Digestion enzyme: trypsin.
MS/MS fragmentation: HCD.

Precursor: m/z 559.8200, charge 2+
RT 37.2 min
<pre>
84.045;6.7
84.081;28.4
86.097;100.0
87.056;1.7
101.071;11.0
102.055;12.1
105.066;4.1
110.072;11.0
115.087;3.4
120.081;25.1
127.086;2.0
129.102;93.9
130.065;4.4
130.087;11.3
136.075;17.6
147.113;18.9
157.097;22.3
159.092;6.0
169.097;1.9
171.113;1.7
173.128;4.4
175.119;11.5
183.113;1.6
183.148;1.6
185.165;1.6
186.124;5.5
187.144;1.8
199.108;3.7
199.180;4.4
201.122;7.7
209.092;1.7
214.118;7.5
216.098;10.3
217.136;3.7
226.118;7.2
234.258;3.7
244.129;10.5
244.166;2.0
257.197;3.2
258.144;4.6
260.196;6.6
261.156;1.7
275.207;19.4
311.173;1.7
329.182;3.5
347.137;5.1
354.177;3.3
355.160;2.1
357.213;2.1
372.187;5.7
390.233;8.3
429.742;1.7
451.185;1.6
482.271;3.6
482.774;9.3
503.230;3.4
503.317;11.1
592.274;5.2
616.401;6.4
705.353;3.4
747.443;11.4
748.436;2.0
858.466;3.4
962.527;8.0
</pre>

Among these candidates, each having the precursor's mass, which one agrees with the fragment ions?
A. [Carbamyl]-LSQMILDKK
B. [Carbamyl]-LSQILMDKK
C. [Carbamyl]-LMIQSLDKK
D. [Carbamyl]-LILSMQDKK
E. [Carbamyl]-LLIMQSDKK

Option A, [Carbamyl]-LSQMILDKK.

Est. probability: 90%
Identified fragments: 84.045 is imm Q-NH3, 84.081 is imm K-NH3, 86.097 is imm L/I, 101.071 is imm Q, 129.102 is a1, 130.087 is y1-NH3, 147.113 is y1, 157.097 is b1, 216.098 is internal SQ, 226.118 is b2-H2O, 244.129 is b2, 257.197 is y2-H2O, 275.207 is y2, 347.137 is internal SQM, 354.177 is b3-H2O, 355.160 is b3-NH3, 357.213 is internal LDK, 372.187 is b3, 390.233 is y3, 429.742 is y7-NH3^2, 503.230 is b4, 503.317 is y4, 616.401 is y5, 747.443 is y6, 858.466 is y7-NH3, 962.527 is y8